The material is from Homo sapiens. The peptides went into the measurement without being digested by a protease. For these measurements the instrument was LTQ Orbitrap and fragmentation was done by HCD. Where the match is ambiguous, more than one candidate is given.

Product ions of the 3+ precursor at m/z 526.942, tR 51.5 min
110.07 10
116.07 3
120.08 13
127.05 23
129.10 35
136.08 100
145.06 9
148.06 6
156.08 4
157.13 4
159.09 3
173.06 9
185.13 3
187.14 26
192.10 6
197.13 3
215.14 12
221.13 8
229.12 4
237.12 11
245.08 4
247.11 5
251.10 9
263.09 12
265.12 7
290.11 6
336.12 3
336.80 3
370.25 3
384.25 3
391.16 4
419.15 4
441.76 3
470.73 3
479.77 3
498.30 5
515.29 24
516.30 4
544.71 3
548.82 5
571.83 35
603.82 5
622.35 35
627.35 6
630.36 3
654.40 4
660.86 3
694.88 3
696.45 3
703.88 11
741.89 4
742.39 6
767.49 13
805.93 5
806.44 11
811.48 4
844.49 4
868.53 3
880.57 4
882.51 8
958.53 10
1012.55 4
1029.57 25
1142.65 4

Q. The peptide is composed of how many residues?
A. 14 residues in total.

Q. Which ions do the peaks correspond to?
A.
148.06  y1 +E
263.09  y2 +D
844.49  y7
958.53  y8 +N
479.77  y8^2
1029.57  y9 +A
515.29  y9^2
1142.65  y10 +I
571.83  y10^2
622.35  y11^2 +T
703.88  y12^2 +Y
173.06  b2 +GD
336.12  b3 +Y
245.08  y2-H2O
1012.55  y9-NH3
694.88  y12-H2O^2
419.15  b4-H2O
145.06  a2
157.13  int. IA-CO
185.13  int. IA
187.14  int. TI-CO
197.13  int. TI-H2O
215.14  int. TI
229.12  int. ID
237.12  int. YT-CO
247.11  int. YT-H2O
265.12  int. YT
136.08  imm. Y

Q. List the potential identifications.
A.
  GDYTIANARKLIDE: 0.99

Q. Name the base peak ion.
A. mz=136.08; ion=imm. Y; description=the immonium ion of tyrosine

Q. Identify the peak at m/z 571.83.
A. The m/z 571.83 peak is y10^2, meaning the last 10 residues (IANARKLIDE), charge 2+.